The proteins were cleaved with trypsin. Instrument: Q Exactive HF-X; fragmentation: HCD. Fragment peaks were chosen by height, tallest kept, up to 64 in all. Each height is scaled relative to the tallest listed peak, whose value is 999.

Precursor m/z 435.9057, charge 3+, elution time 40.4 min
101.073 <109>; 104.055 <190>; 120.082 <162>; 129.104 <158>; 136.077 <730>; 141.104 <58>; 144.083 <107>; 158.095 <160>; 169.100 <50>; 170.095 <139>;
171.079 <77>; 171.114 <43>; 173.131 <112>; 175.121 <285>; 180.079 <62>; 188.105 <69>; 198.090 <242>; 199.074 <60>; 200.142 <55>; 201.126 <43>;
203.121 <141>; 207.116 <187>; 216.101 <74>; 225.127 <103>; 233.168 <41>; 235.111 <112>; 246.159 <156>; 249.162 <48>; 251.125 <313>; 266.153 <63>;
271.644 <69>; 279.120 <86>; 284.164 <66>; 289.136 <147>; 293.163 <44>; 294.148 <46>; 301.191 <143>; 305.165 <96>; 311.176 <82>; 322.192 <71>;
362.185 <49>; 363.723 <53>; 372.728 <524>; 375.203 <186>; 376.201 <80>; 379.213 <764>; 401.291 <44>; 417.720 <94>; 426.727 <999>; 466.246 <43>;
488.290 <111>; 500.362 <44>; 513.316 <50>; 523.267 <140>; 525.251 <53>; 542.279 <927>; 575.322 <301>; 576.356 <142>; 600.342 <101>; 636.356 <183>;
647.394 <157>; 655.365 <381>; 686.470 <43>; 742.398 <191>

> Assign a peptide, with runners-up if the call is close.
{"KLGVDSMSLEAR": 0.99}

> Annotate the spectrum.
ion	m/z
y5	575.322
y1	175.121
Imm-M	104.055
y3	375.203
y1-17	158.095
y2	246.159
y4	488.290
b6	600.342
y3^2	188.105
b3-18^2	141.104
Probable second peptide in the scan: QSIYGFR, charge 2, m/z 435.73; its peaks: b2 216.101, y2 322.192, y3 379.213, y4 542.279, y5 655.365, y6 742.398